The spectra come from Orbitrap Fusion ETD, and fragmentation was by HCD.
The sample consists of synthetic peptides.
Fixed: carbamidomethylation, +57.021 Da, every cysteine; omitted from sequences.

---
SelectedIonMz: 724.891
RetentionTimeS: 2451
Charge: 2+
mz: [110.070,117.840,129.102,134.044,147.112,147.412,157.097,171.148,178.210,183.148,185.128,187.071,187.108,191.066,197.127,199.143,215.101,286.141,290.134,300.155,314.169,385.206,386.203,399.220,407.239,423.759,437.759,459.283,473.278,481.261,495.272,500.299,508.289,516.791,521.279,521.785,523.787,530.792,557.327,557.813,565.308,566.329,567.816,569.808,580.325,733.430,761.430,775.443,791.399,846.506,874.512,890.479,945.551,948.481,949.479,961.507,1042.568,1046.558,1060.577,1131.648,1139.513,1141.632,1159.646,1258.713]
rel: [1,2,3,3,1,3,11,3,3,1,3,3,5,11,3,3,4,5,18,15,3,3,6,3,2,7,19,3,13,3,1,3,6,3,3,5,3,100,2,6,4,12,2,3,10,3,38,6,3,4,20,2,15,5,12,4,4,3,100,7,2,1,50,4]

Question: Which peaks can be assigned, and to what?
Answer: 110.070 immonium H, 129.102 a2, 134.044 y1, 157.097 b2, 171.148 internal-VV-CO, 185.128 internal-LA, 187.071 internal-AD, 187.108 internal-DV-CO, 191.066 y2, 197.127 internal-PV, 199.143 internal-VV, 215.101 internal-DV, 286.141 internal-ADV, 290.134 y3, 300.155 internal-LAD, 314.169 internal-DVV, 385.206 internal-ADVV, 399.220 internal-VLAD, 407.239 b4, 437.759 b9++, 473.278 b10++, 508.289 b5, 521.785 b11-H2O++, 530.792 b11++, 565.308 b6, 580.325 b12++, 733.430 a8, 761.430 b8, 846.506 a9, 874.512 b9, 945.551 b10, 1060.577 b11, 1131.648 a12, 1141.632 b12-H2O, 1159.646 b12, 1258.713 b13

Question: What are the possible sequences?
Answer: VGIHTGPVLADVVGD
Confidence: 99%

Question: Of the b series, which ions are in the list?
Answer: b2, b4, b5, b6, b8, b9, b10, b11, b12 and b13.

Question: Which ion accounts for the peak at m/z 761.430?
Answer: The peak at m/z 761.430 is the ion b8, which here means the first 8 residues (VGIHTGPV), charge 1+.

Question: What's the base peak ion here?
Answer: m/z 1060.577, ion b11, the first 11 residues (VGIHTGPVLAD), charge 1+.

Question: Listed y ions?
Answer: y1, y2 and y3.